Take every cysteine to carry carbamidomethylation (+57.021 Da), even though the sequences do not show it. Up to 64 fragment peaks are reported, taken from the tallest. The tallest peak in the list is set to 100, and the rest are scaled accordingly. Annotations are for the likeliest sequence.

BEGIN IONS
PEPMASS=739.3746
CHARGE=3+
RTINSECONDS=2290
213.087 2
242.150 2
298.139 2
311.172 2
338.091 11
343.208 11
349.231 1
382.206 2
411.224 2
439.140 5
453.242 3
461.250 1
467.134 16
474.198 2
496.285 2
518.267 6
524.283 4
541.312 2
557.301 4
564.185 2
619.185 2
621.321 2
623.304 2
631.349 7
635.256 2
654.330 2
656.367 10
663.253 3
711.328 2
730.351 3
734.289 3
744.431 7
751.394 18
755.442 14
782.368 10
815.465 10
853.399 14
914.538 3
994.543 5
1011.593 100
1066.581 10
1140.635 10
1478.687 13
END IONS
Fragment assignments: 343.208 -> y3+, 557.301 -> y5+, 656.367 -> y6+, 755.442 -> y7+, 1066.581 -> y10+, 311.172 -> b4+, 382.206 -> b5+, 453.242 -> b6+, 524.283 -> b7+, 782.368 -> b9+, 853.399 -> b10+, 496.285 -> a7+, 298.139 -> internal EAP, 411.224 -> internal PDVV
Proposed peptide: APAAAAAEEAPAEPDVVVVDPAR
Reliability: 99%
Elemental formula: C96H154N26O34 | Monoisotopic mass: 2215.1121 Da | Precursor mass error: -4.6 ppm | Cleavages seen: 11 of 22 | Protein: TRAM domain-containing protein (CHLRE_12g501100v5, A0A2K3D379) | Residues the ladder does not order: A1-A4, P11-E13, P14-V16, V19-D20, P21-R23

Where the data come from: Sample source (organism): Chlamydomonas reinhardtii. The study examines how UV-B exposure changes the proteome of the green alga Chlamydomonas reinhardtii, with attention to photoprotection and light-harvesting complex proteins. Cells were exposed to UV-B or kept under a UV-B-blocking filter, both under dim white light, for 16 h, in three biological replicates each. Sample details: material: cells, membrane-enriched pellet; treatment: UV-B; time: 16 h; medium: High Salt Medium. Enzyme: trypsin. Data were collected on Q Exactive HF.